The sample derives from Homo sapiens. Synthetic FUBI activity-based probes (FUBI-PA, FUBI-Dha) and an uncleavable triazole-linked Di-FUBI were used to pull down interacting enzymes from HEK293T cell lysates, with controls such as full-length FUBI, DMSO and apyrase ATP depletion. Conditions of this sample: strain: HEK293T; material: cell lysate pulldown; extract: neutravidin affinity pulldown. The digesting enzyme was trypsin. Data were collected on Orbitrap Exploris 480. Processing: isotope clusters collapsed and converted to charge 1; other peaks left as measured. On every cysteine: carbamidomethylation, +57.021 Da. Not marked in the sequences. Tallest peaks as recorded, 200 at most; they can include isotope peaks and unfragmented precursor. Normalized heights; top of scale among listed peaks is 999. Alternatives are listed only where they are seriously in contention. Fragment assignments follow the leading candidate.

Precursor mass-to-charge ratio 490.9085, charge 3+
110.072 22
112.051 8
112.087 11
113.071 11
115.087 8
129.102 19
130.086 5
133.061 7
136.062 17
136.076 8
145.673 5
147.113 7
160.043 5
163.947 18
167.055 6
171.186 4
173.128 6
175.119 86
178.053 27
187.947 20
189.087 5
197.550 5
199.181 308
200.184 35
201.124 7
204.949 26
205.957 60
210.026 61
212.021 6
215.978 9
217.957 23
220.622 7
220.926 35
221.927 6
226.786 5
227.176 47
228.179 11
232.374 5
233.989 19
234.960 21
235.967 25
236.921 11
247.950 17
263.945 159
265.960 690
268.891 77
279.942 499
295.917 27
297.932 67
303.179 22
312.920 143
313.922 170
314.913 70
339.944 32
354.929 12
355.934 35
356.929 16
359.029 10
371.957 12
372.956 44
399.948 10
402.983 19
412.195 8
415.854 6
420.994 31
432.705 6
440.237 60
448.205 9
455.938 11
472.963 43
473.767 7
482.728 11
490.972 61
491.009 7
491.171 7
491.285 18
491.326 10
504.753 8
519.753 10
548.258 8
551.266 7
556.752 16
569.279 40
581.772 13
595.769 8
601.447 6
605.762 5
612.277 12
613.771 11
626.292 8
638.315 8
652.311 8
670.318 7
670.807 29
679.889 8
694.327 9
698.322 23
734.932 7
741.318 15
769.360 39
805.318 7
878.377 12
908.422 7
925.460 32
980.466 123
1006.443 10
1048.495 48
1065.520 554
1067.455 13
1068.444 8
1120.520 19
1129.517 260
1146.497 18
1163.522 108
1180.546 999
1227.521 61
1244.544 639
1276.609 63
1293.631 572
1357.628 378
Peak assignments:
175.119,y1+
303.179,y2+
440.237,y3+
220.622,y3++
569.279,y4+
698.322,y5+
769.360,y6+
925.460,y7+
1129.517,y9+
1244.544,y10+
1357.628,y11+
227.176,b2+
551.266,y4-H2O+
1065.520,y9-CH4SO+
556.752,y9-NH3++
1180.546,y10-CH4SO+
1227.521,y10-NH3+
613.771,y10-H2O++
1293.631,y11-CH4SO+
670.318,y11-H2O++
670.807,y11-NH3++
199.181,a2+
110.072,Imm-H
112.087,Imm-R-NH3
200.184,a2+ isotope
228.179,b2+ isotope
Putative IDs: {"LLDGM[Oxidation]RAEEHQR": "99%"}
Chemical formula: C59H99N21O21S | Monoisotopic mass: 1469.7045 Da | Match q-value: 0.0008 | Source protein: Ubiquitin carboxyl-terminal hydrolase 16 (USP16, Q9Y5T5) | Protein positions: 307-318 | Residues whose order the peaks leave open: G4-M5